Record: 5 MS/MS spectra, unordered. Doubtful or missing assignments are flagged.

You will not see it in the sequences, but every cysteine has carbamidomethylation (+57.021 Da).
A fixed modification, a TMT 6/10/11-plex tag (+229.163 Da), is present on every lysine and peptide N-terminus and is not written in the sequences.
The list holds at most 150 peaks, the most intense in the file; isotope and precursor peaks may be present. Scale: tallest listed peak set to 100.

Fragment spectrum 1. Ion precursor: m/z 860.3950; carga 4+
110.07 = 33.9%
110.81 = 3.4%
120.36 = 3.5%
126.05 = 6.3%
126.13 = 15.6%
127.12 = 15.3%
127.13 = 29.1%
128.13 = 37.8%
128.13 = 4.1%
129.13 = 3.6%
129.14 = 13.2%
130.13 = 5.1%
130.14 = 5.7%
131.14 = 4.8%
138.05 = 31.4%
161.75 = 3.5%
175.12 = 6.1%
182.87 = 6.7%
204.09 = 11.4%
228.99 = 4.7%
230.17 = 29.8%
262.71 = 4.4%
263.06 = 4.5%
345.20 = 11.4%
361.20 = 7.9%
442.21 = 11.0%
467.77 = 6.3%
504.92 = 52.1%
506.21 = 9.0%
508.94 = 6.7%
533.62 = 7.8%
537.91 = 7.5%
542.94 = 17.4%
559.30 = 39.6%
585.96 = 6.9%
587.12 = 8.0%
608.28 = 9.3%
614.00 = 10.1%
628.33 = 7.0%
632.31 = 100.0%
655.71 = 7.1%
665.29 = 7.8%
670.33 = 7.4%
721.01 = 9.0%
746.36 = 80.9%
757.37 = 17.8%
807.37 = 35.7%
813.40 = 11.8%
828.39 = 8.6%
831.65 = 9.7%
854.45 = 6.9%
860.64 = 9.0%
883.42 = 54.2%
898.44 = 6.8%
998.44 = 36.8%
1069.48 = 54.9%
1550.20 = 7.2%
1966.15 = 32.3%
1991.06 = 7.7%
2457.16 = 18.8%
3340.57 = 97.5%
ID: DGS(ph)SKSDHEELSGSSTNLADHNPSSWR (uncertain, 40%); else DGSS(ph)KSDHEELSGSSTNLADHNPSSWR (outside chance, 30%); else DGSSKS(ph)DHEELSGSSTNLADHNPSSWR (outside chance, 15%)
Marked peaks (best match): 110.07 H immonium, 126.13 tag reporter, 127.12 tag reporter, 127.13 tag reporter, 128.13 tag reporter, 128.13 tag reporter, 129.13 tag reporter, 129.14 tag reporter, 130.13 tag reporter, 130.14 tag reporter, 131.14 tag reporter, 175.12 y1, 230.17 cleaved tag, 345.20 b1, 361.20 y2, 442.21 y7²⁺, 559.30 b7-H3PO4²⁺, 608.28 b7²⁺, 632.31 y5, 746.36 y6, 813.40 b11-H3PO4²⁺, 883.42 y7, 998.44 y8, 1069.48 y9

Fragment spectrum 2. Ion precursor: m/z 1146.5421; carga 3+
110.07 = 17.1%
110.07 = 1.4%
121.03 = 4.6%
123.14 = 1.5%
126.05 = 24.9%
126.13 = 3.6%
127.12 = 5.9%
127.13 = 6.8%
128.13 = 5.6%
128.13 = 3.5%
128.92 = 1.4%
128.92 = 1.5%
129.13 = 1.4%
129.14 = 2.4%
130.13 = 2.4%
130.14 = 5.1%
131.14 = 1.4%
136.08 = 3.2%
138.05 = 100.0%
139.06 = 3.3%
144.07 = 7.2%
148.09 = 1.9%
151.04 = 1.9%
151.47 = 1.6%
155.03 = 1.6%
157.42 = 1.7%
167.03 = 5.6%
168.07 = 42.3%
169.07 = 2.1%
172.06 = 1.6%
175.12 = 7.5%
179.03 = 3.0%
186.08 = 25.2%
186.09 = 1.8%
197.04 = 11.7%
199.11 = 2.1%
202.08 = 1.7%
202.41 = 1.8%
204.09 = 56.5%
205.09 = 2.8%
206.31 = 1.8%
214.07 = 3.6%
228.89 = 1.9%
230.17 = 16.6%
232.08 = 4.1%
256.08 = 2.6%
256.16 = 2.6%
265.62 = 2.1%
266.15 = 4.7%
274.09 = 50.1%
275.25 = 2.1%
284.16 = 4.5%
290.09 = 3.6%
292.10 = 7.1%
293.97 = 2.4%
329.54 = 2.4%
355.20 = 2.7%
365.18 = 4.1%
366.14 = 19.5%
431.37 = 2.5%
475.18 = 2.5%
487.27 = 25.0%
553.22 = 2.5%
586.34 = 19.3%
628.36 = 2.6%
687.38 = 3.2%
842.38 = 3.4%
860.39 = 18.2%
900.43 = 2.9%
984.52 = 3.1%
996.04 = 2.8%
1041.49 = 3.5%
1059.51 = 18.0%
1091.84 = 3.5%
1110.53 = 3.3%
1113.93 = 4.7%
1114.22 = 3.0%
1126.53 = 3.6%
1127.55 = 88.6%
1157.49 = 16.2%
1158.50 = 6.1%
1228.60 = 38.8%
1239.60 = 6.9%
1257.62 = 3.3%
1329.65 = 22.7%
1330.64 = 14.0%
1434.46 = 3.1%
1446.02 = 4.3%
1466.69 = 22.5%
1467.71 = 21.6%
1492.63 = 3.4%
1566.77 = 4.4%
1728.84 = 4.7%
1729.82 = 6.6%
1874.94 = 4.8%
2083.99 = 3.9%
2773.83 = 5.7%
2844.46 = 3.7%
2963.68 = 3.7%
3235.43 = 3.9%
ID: S(ph)STVTGGEEPTPSVAYVHTTPGLPSGWEER (outside chance, 30%); else SST(ph)VTGGEEPTPSVAYVHTTPGLPSGWEER (outside chance, 25%); else SS(ph)TVTGGEEPTPSVAYVHTTPGLPSGWEER (outside chance, 20%); else SSTVT(ph)GGEEPTPSVAYVHTTPGLPSGWEER (outside chance, 10%)
Marked peaks (best match): 110.07 H immonium, 126.13 tag reporter, 127.12 tag reporter, 127.13 tag reporter, 128.13 tag reporter, 128.13 tag reporter, 129.13 tag reporter, 129.14 tag reporter, 130.13 tag reporter, 130.14 tag reporter, 131.14 tag reporter, 136.08 Y immonium, 175.12 y1, 230.17 cleaved tag, 266.15 internal PSV-H2O, 284.16 internal PSV, 355.20 internal PSVA, 487.27 b3-H3PO4, 586.34 b4-H3PO4, 687.38 b5-H3PO4, 842.38 b6, 860.39 y7, 900.43 y16²⁺, 1059.51 b9-H3PO4, 1110.53 y10-NH3, 1127.55 y10, 1157.49 b9, 1228.60 y11, 1257.62 b11-H3PO4, 1329.65 y12, 1466.69 y13, 1467.71 y13+i, 1728.84 y15

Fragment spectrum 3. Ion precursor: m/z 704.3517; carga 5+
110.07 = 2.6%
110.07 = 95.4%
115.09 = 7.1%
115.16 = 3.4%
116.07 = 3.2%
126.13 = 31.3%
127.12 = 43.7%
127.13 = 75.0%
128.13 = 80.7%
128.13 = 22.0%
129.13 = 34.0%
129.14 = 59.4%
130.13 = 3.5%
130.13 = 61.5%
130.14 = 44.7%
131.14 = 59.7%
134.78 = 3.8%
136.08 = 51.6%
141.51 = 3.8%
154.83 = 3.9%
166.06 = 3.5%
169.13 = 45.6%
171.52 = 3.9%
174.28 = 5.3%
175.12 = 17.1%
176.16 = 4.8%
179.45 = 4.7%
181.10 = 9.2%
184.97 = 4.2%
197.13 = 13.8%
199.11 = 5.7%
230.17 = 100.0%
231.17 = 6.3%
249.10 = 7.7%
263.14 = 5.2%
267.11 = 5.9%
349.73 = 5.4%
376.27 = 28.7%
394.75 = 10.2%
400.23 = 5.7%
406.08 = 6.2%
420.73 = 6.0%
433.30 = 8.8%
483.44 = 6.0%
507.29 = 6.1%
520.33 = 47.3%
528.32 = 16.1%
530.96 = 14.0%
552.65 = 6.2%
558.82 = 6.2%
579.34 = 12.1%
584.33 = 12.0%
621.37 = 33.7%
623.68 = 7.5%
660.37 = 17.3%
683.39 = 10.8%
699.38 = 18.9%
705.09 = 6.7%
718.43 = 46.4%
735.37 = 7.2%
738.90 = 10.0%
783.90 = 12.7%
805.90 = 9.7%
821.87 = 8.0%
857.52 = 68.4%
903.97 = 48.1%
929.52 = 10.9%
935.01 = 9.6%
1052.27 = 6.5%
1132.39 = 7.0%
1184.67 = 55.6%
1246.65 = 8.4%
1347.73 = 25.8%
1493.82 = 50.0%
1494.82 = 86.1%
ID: NSKS(ph)PTEYHEPVYANPFYRPTTPQR (favoured, 80%)
Marked peaks: 110.07 H immonium, 126.13 tag reporter, 127.12 tag reporter, 127.13 tag reporter, 128.13 tag reporter, 128.13 tag reporter, 129.13 tag reporter, 129.14 tag reporter, 130.13 tag reporter, 130.13 tag reporter, 130.14 tag reporter, 131.14 tag reporter, 136.08 Y immonium, 175.12 y1, 230.17 cleaved tag, 231.17 cleaved tag+i, 394.75 b3²⁺, 400.23 y3, 528.32 b6-H3PO4²⁺, 699.38 y6, 805.90 y13²⁺, 857.52 b4-H3PO4, 903.97 y15²⁺, 1184.67 b7-H3PO4, 1347.73 b8-H3PO4

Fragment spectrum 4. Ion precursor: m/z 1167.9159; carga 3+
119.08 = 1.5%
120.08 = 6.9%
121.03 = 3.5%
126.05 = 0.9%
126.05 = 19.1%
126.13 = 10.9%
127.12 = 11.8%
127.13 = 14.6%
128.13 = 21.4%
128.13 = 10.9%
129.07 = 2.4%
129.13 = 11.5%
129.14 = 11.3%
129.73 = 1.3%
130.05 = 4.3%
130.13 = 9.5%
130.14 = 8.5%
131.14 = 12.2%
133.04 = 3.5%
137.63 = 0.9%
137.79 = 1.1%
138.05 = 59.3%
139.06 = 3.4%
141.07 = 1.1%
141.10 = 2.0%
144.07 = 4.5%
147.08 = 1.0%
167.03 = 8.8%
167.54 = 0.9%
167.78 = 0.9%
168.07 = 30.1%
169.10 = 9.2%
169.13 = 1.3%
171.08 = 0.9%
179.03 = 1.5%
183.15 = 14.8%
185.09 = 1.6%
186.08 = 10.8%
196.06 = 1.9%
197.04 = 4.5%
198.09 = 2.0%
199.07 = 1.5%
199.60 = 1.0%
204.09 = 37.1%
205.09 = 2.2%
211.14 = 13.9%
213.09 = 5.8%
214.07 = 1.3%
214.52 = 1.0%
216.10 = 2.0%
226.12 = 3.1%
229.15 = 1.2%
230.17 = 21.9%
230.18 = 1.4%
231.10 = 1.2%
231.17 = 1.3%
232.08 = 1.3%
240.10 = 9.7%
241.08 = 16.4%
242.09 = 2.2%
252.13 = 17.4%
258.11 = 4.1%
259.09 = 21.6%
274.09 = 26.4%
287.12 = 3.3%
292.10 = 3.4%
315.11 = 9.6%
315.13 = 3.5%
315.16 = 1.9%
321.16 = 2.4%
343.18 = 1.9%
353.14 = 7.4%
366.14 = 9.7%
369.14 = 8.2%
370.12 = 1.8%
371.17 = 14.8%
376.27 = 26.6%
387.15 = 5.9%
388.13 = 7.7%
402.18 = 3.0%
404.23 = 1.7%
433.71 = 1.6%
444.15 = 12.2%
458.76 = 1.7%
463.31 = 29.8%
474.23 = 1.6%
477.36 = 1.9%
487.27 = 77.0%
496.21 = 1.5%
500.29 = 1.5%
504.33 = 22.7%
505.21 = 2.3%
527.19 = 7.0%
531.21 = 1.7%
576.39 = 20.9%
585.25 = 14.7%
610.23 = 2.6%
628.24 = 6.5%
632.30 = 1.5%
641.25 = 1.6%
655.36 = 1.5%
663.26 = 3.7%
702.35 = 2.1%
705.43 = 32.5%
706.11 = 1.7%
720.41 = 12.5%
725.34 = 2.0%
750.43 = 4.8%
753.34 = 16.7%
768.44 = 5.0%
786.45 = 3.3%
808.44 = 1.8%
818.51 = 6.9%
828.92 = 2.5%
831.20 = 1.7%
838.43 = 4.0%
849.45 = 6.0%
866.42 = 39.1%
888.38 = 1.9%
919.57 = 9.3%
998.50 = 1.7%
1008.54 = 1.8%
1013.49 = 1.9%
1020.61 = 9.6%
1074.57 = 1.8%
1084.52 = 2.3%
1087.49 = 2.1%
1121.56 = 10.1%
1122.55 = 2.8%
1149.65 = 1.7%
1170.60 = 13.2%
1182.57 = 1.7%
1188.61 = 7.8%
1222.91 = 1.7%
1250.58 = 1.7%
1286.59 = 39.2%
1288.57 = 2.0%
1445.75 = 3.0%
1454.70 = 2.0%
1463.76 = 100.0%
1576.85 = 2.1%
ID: SST(ph)PAIFASDPATCPIIPGCETTIEISK (probable, 95%)
Mass error: +0.9 ppm; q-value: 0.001
Marked peaks: 120.08 F immonium, 126.13 tag reporter, 127.12 tag reporter, 127.13 tag reporter, 128.13 tag reporter, 128.13 tag reporter, 129.13 tag reporter, 129.14 tag reporter, 130.13 tag reporter, 130.14 tag reporter, 131.14 tag reporter, 133.04 C(cam) immonium, 141.10 internal PA-CO, 169.10 internal PA, 183.15 internal PI-CO, 185.09 internal DP-CO, 211.14 internal PI, 213.09 internal DP, 230.17 cleaved tag, 231.10 internal ET, 231.17 cleaved tag+i, 315.11 internal PGC, 371.17 internal CPI, 376.27 y1, 404.23 b2, 444.15 internal PGCE, 463.31 y2, 487.27 b3-H3PO4, 500.29 internal PAIFA, 576.39 y3, 585.25 b3, 705.43 y4, 725.34 a5, 753.34 b5, 768.44 b6-H3PO4, 818.51 y5, 838.43 a6, 866.42 b6, 919.57 y6, 1013.49 b7, 1020.61 y7, 1084.52 b8, 1149.65 y8, 1188.61 b10-H3PO4, 1286.59 b10, 1445.75 y11-H2O, 1463.76 y11, 1576.85 y12

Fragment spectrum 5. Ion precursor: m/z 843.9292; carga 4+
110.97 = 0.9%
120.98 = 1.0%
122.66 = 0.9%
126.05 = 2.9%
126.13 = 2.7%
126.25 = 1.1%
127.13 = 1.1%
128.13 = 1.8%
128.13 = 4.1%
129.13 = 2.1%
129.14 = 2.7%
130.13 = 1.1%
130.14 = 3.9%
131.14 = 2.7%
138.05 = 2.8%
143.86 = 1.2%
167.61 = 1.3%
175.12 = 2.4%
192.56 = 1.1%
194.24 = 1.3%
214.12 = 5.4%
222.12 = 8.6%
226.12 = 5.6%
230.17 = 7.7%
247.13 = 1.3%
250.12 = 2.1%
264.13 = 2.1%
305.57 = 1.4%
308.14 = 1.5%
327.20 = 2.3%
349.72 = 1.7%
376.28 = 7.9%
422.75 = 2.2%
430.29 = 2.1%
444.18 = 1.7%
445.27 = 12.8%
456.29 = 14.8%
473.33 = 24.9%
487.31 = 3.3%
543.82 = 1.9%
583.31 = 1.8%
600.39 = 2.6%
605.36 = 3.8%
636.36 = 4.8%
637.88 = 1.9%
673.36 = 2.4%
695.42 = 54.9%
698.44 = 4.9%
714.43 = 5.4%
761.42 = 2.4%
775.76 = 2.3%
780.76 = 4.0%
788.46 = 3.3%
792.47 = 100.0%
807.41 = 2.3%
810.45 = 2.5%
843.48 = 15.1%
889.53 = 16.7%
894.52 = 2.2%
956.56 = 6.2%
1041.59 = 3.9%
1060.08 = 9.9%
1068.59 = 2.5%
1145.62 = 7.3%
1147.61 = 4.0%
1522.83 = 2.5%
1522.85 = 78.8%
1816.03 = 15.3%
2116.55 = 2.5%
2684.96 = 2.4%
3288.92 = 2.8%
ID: LSGINEIPRPFS(ph)PPVTSNTS(ph)PPPAAPLAR (favoured, 65%); else LSGINEIPRPFS(ph)PPVTS(ph)NTSPPPAAPLAR (outside chance, 15%); else LSGINEIPRPFS(ph)PPVTSNT(ph)SPPPAAPLAR (outside chance, 5%); else LSGINEIPRPFS(ph)PPVT(ph)SNTSPPPAAPLAR (outside chance, 5%)
Marked peaks (best match): 126.13 tag reporter, 127.13 tag reporter, 128.13 tag reporter, 128.13 tag reporter, 129.13 tag reporter, 129.14 tag reporter, 130.13 tag reporter, 130.14 tag reporter, 131.14 tag reporter, 175.12 y1, 230.17 cleaved tag, 430.29 b2, 445.27 y9²⁺, 456.29 y4, 487.31 b3, 600.39 b4, 605.36 b9²⁺, 695.42 y7, 714.43 b5, 792.47 y8, 889.53 y9, 956.56 b7, 1522.85 b12-H3PO4, 1816.03 b15-H3PO4

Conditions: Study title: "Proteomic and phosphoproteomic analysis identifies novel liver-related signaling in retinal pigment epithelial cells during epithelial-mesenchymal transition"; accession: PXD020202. Biological source: Homo sapiens. Protease used: trypsin. Acquisition was done on Q Exactive. The software merged each recognised isotope cluster into one peak at charge 1.